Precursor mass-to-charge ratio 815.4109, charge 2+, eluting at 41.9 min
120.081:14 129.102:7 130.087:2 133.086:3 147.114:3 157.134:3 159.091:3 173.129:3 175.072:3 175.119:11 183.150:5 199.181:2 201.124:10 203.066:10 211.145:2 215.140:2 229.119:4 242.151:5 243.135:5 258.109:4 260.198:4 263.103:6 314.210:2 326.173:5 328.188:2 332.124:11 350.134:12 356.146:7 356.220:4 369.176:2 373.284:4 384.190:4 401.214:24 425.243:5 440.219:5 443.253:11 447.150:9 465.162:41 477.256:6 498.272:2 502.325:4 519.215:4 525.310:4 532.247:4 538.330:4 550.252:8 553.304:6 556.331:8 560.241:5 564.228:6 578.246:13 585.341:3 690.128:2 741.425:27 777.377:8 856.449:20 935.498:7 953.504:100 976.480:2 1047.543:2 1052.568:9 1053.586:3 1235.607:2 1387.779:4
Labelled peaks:
953.50 y9
465.16 b4
741.43 y7
401.21 y3
856.45 y8
120.08 imm F
578.25 b5
350.13 b3
332.12 b3-H2O
175.12 y1
203.07 b2
201.12 DI-CO internal
1052.57 y10
447.15 b4-H2O
550.25 a5
935.50 y9-H2O
263.10 FD internal
477.26 y9^2
425.24 DIVP internal
560.24 b5-H2O
183.15 IP-CO internal
229.12 DI internal
384.19 y3-NH3
585.34 y5
175.07 a2
211.15 IP internal
328.19 DIV internal
369.18 VPN(deam)G internal
Likeliest peptide: DSFDIVPN(deam)GVAIPER
Posterior probability: 0.99
Mass error: +1.6 ppm
Neutral mass: 1628.807 Da
Order not shown by the fragments: D1-S2, G9-V10, A11-I12, P13-E14

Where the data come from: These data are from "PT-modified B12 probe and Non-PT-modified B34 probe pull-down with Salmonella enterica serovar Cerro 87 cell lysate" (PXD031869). The sample was sourced from Salmonella enterica subsp. enterica serovar Cerro. Experimental condition: strain: Cerro 87; material: cell lysate pull-down; medium: LB; treatment: PT-modified DNA probe B12 pull-down. Digested with trypsin. The data come from Q Exactive.